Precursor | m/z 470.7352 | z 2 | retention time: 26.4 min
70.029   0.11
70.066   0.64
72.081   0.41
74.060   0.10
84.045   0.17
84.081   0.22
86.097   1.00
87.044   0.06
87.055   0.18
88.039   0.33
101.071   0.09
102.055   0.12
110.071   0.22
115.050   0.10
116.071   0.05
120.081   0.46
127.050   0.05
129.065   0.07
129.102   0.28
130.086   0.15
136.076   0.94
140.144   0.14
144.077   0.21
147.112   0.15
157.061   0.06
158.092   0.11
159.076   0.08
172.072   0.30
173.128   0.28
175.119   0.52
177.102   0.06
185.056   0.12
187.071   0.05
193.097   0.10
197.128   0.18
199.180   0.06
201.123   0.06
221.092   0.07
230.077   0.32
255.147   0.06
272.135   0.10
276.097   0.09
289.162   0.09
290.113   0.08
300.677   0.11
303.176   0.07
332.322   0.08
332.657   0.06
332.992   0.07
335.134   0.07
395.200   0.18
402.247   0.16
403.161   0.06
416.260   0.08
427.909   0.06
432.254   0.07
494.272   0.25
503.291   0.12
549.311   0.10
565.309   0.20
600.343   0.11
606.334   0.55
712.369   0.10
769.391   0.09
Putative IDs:
* NGYGFINR [80%]
* NGYGFLNR [20%]
These differ only by I and L, which have the same mass.
Precursor neutral mass: 939.456 Da
Assignments, assuming the first: 175.119 is y1, 289.162 is y2, 402.247 is y3, 549.311 is y4, 606.334 is y5, 769.391 is y6, 172.072 is b2, 335.134 is b3, 158.092 is y1-NH3, 272.135 is y2-NH3, 87.055 is a1, 144.077 is a2, 193.097 is int. GY-CO, 221.092 is int. GY, 86.097 is imm. L/I, 120.081 is imm. F, 136.076 is imm. Y

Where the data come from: The sample originates from Canis lupus familiaris. Sample conditions: strain: MDCK; material: cells; genotype: FLAG-tagged ASK1 stable expression with tetracycline-inducible Scrib shRNA; extract: biotin switch, anti-FLAG immunoprecipitation of ASK1, trypsin digest. Peptides were produced with trypsin as the protease. Spectrometer: Q Exactive.